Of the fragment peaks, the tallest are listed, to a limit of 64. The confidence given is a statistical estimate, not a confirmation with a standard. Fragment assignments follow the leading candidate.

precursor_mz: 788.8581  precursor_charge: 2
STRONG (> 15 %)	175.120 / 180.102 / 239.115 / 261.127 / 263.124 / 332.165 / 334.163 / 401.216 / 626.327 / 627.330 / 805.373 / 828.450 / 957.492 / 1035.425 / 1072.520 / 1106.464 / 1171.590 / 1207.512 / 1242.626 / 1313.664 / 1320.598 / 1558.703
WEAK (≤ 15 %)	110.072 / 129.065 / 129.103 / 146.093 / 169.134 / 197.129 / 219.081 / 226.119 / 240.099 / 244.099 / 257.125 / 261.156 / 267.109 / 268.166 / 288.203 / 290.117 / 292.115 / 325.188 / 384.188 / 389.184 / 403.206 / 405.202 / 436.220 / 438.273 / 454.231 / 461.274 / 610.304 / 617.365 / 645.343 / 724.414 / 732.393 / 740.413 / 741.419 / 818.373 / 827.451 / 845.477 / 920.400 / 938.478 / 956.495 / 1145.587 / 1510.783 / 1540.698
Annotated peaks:
* 175.120 = y(1)+ +R
* 288.203 = y(2)+ +I
* 645.343 = y(5)+ +PME
* 805.373 = y(6)+ +C[Carbamidomethyl]
* 920.400 = y(7)+ +D
* 1035.425 = y(8)+ +D
* 1106.464 = y(9)+ +A
* 1207.512 = y(10)+ +T
* 1320.598 = y(11)+ +I
* 257.125 = b(2)+ +QQ
* 627.330 = y(5)-H2O+
* 239.115 = b(2)-H2O+
* 240.099 = b(2)-NH3+
* 454.231 = b(4)-NH3+
Best candidate: QQITADDC[Carbamidomethyl]PMEIR (confidence 0.99)
Chemical formula: C63H105N19O24S2 | Calculated monoisotopic mass: 1575.7021 Da | Mass error: -0.3 ppm | Cleavages seen: 9 of 12 | From protein: Transcriptional regulatory protein YycF (yycF, A0ABY3Z0E6)

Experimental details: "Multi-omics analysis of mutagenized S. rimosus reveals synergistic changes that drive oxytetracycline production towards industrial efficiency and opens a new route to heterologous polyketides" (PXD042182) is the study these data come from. The sample originates from Streptomyces rimosus subsp. rimosus. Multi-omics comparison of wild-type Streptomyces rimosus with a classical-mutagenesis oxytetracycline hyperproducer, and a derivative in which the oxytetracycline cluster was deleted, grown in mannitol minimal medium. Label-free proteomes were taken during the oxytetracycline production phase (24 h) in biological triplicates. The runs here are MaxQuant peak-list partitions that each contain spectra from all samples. Conditions of this sample: material: cells. Peptides were generated by digestion with trypsin. Analysis was carried out on Q Exactive HF. Fragment m/z values are singly charged equivalents where a charge could be assigned, and as recorded otherwise.